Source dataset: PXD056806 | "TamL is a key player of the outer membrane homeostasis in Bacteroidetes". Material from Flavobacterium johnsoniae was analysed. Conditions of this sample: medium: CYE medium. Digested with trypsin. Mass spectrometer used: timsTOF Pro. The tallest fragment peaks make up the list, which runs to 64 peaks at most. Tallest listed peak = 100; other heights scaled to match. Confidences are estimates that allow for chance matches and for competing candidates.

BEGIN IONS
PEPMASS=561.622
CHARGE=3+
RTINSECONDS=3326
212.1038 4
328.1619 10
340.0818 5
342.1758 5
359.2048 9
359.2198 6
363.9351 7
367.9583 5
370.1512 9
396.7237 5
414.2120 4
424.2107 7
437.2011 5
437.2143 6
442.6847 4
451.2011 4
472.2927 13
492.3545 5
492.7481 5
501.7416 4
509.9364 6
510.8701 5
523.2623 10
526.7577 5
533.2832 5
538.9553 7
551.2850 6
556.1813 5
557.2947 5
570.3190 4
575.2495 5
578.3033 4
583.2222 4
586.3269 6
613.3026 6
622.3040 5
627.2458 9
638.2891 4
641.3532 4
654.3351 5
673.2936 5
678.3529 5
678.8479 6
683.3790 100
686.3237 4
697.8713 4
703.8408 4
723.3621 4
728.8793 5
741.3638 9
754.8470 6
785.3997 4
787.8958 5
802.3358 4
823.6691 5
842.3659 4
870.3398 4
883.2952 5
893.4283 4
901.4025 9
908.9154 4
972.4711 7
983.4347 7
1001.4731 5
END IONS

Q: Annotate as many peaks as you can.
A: 359.2048 is y3 +PSR | 472.2927 is y4 +I | 586.3269 is y5 +N | 683.3790 is y6 +P | 678.3529 is y11^2+ | 328.1619 is b3 +NNV | 578.3033 is b5 +LH | 741.3638 is b6 +Y | 901.4025 is b7 +C[Carbamidomethyl] | 451.2011 is b7^2+ | 342.1758 is y3-17 | 613.3026 is y10-17^2+ | 424.2107 is b4-17 | 723.3621 is b6-18 | 442.6847 is b7-17^2+ | 983.4347 is b8-17 | 212.1038 is PN internal | 414.2120 is LHY internal

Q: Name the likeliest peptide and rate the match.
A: NNVLHYC[Carbamidomethyl]VPNIPSR
Certainty: 0.99

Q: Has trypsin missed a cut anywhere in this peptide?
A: No.

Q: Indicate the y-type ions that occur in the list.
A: y3, y4, y5, y6 and y11.

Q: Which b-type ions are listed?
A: b3, b5, b6 and b7.